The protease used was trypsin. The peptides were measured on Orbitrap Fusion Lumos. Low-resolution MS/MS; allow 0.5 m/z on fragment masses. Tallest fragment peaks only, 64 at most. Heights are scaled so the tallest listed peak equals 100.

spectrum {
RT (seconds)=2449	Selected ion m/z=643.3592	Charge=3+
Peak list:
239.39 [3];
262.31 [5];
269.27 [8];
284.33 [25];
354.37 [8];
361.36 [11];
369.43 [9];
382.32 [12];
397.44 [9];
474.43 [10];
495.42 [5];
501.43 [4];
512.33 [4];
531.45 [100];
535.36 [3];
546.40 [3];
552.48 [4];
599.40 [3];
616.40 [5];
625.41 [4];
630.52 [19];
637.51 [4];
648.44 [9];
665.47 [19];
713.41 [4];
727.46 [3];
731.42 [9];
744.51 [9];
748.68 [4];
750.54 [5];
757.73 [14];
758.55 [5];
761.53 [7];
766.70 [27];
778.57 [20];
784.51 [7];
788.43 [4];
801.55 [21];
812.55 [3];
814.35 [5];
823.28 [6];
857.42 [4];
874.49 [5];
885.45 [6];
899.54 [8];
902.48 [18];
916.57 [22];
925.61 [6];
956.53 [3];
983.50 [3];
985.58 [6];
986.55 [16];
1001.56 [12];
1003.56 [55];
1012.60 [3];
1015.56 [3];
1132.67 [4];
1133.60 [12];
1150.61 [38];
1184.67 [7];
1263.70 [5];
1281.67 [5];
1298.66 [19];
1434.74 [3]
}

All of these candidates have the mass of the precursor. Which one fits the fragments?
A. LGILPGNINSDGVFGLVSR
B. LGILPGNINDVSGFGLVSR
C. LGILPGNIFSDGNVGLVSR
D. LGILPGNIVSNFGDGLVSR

LGILPGNIFSDGNVGLVSR, candidate C.

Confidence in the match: very strong, 99%
Fragment ions: 262.31: y2; 361.36: y3; 474.43: y4; 531.45: y5; 630.52: y6; 744.51: y7; 801.55: y8; 916.57: y9; 1003.56: y10; 1150.61: y11; 1263.70: y12; 1434.74: y14; 766.70: y15++; 823.28: y16++; 284.33: b3; 397.44: b4; 665.47: b7; 778.57: b8; 925.61: b9; 1012.60: b10; 1184.67: b12; 1298.66: b13; 727.46: y7-NH3; 985.58: y10-H2O; 986.55: y10-NH3; 1132.67: y11-H2O; 1133.60: y11-NH3; 648.44: b7-NH3; 761.53: b8-NH3; 369.43: a4; 750.54: a8